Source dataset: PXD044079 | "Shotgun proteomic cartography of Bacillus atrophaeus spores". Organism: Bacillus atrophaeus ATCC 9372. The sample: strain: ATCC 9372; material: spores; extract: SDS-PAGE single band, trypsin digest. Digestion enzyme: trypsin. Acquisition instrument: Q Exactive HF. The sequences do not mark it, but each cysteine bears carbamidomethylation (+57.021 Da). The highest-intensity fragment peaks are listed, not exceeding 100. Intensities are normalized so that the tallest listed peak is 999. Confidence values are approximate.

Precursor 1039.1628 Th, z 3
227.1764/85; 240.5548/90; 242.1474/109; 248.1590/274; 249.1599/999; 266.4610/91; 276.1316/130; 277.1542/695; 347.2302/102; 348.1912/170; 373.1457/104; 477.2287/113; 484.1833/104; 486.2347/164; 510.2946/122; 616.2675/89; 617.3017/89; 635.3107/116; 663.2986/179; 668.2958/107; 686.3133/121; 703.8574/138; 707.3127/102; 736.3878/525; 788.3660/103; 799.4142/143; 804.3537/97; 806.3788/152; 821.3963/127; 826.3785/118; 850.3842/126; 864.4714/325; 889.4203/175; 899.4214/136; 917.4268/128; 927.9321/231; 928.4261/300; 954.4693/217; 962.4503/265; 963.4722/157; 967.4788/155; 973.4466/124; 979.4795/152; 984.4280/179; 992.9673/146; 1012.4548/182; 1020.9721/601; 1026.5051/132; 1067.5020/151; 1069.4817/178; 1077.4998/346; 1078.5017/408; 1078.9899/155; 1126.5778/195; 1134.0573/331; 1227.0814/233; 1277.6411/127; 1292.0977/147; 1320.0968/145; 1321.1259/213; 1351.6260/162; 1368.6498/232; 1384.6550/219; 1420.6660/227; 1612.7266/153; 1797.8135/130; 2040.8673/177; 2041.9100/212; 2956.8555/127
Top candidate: YLAEGEWLIGEGWNENQFDKPEYVTK (0.99)
PTMs: none
Theoretical neutral mass: 3114.4611 Da
Error: +1.8 ppm
Protein: Metal-dependent hydrolase (BATR1942_12510, A0ABN3ZBS9)
Organism: Bacillus atrophaeus
Fragment assignments: 227.1764 = int. LI | 248.1590 = y2+ | 249.1599 = a2+ | 276.1316 = int. QF | 277.1542 = b2+ | 347.2302 = y3+ | 348.1912 = b3+ | 477.2287 = b4+ | 486.2347 = int. GEWL | 510.2946 = y4+ | 663.2986 = b6+ | 736.3878 = y6+ | 806.3788 = y13++ | 864.4714 = y7+ | 899.4214 = y14++ | 927.9321 = y15++ | 928.4261 = y15++ isotope | 962.4503 = b8+ | 1012.4548 = y17-NH3++ | 1020.9721 = y17++ | 1077.4998 = y18++ | 1126.5778 = y9+ | 1134.0573 = y19++ | 1227.0814 = y20++ | 1351.6260 = y11-NH3+ | 1384.6550 = y23++ | 1797.8135 = y14+